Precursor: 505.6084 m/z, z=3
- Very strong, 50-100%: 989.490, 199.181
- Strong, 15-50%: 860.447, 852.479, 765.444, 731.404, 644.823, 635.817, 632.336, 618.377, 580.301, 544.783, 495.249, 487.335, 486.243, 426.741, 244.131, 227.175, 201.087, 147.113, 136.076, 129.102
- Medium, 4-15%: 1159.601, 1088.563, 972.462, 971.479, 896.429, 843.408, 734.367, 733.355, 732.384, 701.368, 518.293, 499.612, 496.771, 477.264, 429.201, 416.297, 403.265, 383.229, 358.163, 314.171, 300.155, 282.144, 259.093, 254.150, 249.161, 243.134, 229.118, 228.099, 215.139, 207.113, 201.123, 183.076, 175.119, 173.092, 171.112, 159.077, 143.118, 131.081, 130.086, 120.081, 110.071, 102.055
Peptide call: LIEAVEEVNDKQK (very strong)
Molecular formula: C65H111N17O24
Calculated monoisotopic mass: 1513.7988 Da
Intensity explained: 70%
Bonds covered: 11 of 12
Protein: UDP-glucose 6-dehydrogenase (Celly_2639, F0R9W1)
Residues the ladder does not order: K11-Q12
Fragment matches: 102.055 [Imm-E], 129.102 [y1-H2O], 130.086 [y1-NH3], 143.118 [internal AV-CO], 147.113 [y1], 171.112 [internal AV], 173.092 [internal EA-CO], 183.076 [internal EA-H2O], 199.181 [a2], 201.087 [internal EA], 201.123 [internal VE-CO], 215.139 [internal IE-CO], 227.175 [b2], 229.118 [internal VE], 243.134 [internal IE], 244.131 [internal DK], 259.093 [internal EE], 282.144 [internal EAV-H2O], 300.155 [internal EAV], 314.171 [internal IEA], 358.163 [internal VEE], 403.265 [y3], 429.201 [internal EAVE], 486.243 [y8-H2O++], 495.249 [y8++], 518.293 [y4], 544.783 [y9++], 580.301 [y10++], 632.336 [y5], 635.817 [y11-H2O++], 644.823 [y11++], 701.368 [y12++], 731.404 [y6], 860.447 [y7], 971.479 [y8-H2O], 972.462 [y8-NH3], 989.490 [y8], 1088.563 [y9], 1159.601 [y10]

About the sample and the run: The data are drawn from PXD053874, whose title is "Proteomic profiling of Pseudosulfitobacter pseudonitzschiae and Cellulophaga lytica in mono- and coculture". Species listed for the study: Cellulophaga lytica and Pseudosulfitobacter pseudonitzschiae. Sample details: material: cells from agar colonies; medium: RMAR agar (1.2% agar). Proteolytic enzyme: trypsin. Fragmentation: HCD; instrument: Orbitrap Exploris 480.